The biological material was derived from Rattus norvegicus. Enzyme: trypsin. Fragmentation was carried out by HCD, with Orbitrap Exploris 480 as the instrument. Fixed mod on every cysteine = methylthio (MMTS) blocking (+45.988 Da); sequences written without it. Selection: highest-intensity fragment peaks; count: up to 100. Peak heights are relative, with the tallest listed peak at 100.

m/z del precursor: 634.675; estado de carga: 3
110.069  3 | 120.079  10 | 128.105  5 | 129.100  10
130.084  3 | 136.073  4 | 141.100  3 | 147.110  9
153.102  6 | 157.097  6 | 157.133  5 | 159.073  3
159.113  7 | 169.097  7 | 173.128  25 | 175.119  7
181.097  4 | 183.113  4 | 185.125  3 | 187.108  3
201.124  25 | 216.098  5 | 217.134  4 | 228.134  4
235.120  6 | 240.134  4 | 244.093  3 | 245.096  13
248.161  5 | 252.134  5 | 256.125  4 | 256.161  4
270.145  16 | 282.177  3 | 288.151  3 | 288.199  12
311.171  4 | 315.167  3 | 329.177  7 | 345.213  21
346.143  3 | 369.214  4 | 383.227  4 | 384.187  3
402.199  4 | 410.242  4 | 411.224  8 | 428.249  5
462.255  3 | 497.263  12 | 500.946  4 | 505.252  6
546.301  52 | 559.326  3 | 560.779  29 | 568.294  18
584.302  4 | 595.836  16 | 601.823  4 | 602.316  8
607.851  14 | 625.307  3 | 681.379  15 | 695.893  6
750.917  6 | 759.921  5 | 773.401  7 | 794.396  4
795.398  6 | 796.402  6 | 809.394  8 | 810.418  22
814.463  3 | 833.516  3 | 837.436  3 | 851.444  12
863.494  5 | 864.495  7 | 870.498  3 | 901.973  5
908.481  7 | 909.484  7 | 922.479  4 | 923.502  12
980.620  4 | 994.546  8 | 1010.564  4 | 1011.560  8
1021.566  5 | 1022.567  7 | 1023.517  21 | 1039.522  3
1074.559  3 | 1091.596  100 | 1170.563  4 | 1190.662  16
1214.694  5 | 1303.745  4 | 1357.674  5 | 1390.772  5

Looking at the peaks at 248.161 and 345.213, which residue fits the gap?
A residue mass of 97.053, that of proline (P), matches the observed gap of 97.052.

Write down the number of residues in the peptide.
Its length is 17 residues.

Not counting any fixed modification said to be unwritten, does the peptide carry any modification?
No, none to report.

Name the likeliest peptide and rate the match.
VTGVDTDPHFIIYVPTK
Match confidence: 99%
Not ruled out: none found

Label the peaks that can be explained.
- imm. H, 110.069
- imm. F, 120.079
- a2, 173.128
- b2-H2O, 183.113
- b2, 201.124
- b3-H2O, 240.134
- y2, 248.161
- y3, 345.213
- y9++, 559.326
- y10++, 607.851
- y13++, 773.401
- y7, 833.516
- y15++, 851.444
- y16++, 901.973
- y10, 1214.694